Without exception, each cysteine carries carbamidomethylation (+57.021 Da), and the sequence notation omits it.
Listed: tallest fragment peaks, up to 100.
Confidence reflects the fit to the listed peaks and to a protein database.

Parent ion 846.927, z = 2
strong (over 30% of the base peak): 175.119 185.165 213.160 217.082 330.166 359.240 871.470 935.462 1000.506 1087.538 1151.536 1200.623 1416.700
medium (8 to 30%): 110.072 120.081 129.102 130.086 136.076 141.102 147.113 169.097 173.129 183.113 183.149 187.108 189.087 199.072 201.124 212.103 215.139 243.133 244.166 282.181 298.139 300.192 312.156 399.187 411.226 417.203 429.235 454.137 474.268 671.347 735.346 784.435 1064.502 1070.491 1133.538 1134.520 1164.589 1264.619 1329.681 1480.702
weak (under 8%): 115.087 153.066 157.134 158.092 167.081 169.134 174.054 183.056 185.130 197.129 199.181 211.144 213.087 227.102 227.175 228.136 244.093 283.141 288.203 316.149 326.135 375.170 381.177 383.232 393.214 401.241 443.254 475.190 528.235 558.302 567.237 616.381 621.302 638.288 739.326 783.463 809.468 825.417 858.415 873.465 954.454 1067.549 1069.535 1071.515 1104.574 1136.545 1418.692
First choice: LVSELSESLNM[Oxidation]DALR (high, 99%)
Theoretical neutral mass: 1691.8400 Da
Explained intensity: 59%
Backbone bonds with an ion: 12 of 14
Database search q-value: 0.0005
Measured neutral mass: 1691.839 Da
Order not fixed by the main ion series: L1-V2, S8-L9
Labelled peaks: [(175.119, "y1"), (288.203, "y2"), (359.240, "y3"), (474.268, "y4"), (621.302, "y5"), (735.346, "y6"), (935.462, "y8"), (1064.502, "y9"), (1151.536, "y10"), (1264.619, "y11"), (1480.702, "y13"), (213.160, "b2"), (300.192, "b3"), (429.235, "b4"), (158.092, "y1-NH3"), (671.347, "y6-CH4SO"), (784.435, "y7-CH4SO"), (871.470, "y8-CH4SO"), (1000.506, "y9-CH4SO"), (1087.538, "y10-CH4SO"), (1134.520, "y10-NH3"), (1200.623, "y11-CH4SO"), (1416.700, "y13-CH4SO"), (282.181, "b3-H2O"), (411.226, "b4-H2O"), (185.165, "a2"), (401.241, "a4"), (298.139, "internal-VSE-H2O"), (312.156, "internal-SEL-H2O"), (316.149, "internal-VSE"), (330.166, "internal-SEL"), (375.170, "internal-LNM[Oxidation]")]

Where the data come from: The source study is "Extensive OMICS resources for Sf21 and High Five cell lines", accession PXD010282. The study's record names Spodoptera frugiperda and Trichoplusia ni. Conditions of this sample: strain: Sf21; material: cells; extract: tryptic peptides, high pH reversed-phase prefractionated; method: MaxQuant Andromeda peak list, HCD FTMS. The protease here was trypsin. Fragment m/z values are singly charged equivalents where a charge could be assigned, and as recorded otherwise.